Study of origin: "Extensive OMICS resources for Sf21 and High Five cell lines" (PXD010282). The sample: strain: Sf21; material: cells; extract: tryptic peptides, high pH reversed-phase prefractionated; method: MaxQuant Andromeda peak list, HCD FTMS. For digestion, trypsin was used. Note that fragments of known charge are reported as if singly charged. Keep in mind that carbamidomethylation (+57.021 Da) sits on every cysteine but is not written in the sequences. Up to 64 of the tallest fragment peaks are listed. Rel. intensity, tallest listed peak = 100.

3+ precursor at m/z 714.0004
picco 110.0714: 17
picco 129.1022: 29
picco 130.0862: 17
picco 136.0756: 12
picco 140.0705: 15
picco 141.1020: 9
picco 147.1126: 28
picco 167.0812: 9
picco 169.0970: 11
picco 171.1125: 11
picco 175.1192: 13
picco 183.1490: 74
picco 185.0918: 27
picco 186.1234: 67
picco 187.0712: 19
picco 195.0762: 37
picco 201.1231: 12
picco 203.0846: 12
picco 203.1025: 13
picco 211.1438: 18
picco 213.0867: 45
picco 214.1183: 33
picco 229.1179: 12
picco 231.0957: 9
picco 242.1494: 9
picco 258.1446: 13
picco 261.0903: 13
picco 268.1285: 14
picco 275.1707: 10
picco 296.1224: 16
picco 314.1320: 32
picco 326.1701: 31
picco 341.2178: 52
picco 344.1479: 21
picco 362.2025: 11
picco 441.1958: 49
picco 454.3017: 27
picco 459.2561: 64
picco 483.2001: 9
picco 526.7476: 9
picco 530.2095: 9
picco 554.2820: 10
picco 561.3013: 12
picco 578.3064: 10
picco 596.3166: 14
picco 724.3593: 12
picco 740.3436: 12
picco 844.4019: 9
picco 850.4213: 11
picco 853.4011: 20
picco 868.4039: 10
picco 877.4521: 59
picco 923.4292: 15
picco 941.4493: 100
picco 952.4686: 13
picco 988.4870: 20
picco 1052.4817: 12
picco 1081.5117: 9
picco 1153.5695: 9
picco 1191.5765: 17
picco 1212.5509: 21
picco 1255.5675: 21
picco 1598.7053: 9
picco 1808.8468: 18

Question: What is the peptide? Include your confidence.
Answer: ETTPIDDLGEQPTM(ox)HPSQK (confident, 99%)

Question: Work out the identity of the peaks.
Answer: 941.4493 = y8, 459.2561 = y4, 877.4521 = y8-CH4SO, 441.1958 = internal PIDD, 213.0867 = b2-H2O, 314.1320 = b3-H2O, 326.1701 = internal PID, 129.1022 = y1-H2O, 147.1126 = y1, 344.1479 = internal IDD, 1255.5675 = y11, 1808.8468 = y16, 110.0714 = immonium H, 130.0862 = y1-NH3, 1191.5765 = y11-CH4SO, 923.4292 = y8-H2O, 596.3166 = y5, 203.1025 = a2, 258.1446 = y2-NH3, 1052.4817 = y9-NH3, 362.2025 = y3, 578.3064 = y5-H2O, 554.2820 = internal PIDDL, 275.1707 = y2, 526.7476 = y9-NH3^2+, 844.4019 = y7, 483.2001 = internal PTM(ox)H, 1598.7053 = y14, 231.0957 = b2

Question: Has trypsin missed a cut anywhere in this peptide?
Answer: None.

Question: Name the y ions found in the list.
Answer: y1, y2, y3, y4, y5, y7, y8, y11, y14 and y16.

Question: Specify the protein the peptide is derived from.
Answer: Succinate dehydrogenase assembly factor 4, mitochondrial (LOC118273202, A0A9R0DA82, Spodoptera frugiperda), residues 70 to 88.

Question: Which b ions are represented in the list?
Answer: b2.